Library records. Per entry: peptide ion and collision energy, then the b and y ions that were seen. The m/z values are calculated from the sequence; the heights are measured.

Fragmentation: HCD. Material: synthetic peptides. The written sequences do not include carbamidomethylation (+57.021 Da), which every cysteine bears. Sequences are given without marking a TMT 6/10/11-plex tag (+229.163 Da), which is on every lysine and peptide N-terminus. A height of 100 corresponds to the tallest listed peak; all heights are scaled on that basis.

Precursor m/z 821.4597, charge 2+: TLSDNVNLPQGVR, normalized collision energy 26
175.119  32 "y1"
331.218  45 "b1"
444.302  37 "b2"
531.334  15 "b3"
556.320  44 "y5"
646.361  100 "b4"
669.404  13 "y6"
760.404  17 "b5"
783.447  18 "y7"
859.472  19 "b6"
882.516  10 "y8"
973.515  32 "b7"
996.559  87 "y9"
1086.599  77 "b8"
1111.585  15 "y10"
1198.617  34 "y11"
1311.711  36 "b10"
1368.732  3 "b11"

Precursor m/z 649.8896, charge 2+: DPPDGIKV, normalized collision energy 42
345.197  100 "b1"
429.268  5 "y6^2"
442.250  5 "b2"
475.344  20 "y2"
477.795  10 "y7^2"
588.428  4 "y3"
591.350  2 "b7^2"
645.450  30 "y4"
654.330  15 "b4"
711.351  3 "b5"
760.477  8 "y5"
824.435  2 "b6"
857.529  17 "y6"
954.582  32 "y7"

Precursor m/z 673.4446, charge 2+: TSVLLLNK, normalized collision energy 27
331.218  67 "b1"
376.276  67 "y1"
418.250  33 "b2"
490.319  100 "y2"
517.318  100 "b3"
603.403  100 "y3"
630.402  100 "b4"
716.487  67 "y4"
743.486  100 "b5"
829.571  67 "y5"
856.570  33 "b6"
1015.671  33 "y7"

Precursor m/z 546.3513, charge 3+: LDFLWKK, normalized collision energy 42
343.254  31 "b1"
367.270  10 "y2^2"
376.276  60 "y1"
458.281  100 "b2"
460.310  24 "y3^2"
516.852  13 "y4^2"
590.386  46 "y5^2"
605.350  37 "b3"
631.389  9 "b6^2"
647.900  23 "y6^2"
718.434  32 "b4"
904.513  10 "b5"
919.613  9 "y3"
1032.697  2 "y4"

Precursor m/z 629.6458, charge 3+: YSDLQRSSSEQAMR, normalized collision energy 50
175.119  81 "y1"
306.159  7 "y2"
377.197  8 "y3"
393.234  18 "b1"
480.266  14 "b2"
496.772  2 "b6^2"
505.255  14 "y4"
595.292  100 "b3"
627.320  3 "b9^2"
634.298  4 "y5"
646.822  3 "y11^2"
691.841  6 "b10^2"
708.377  12 "b4"
721.330  7 "y6"
808.362  7 "y7"
836.435  5 "b5"
895.394  14 "y8"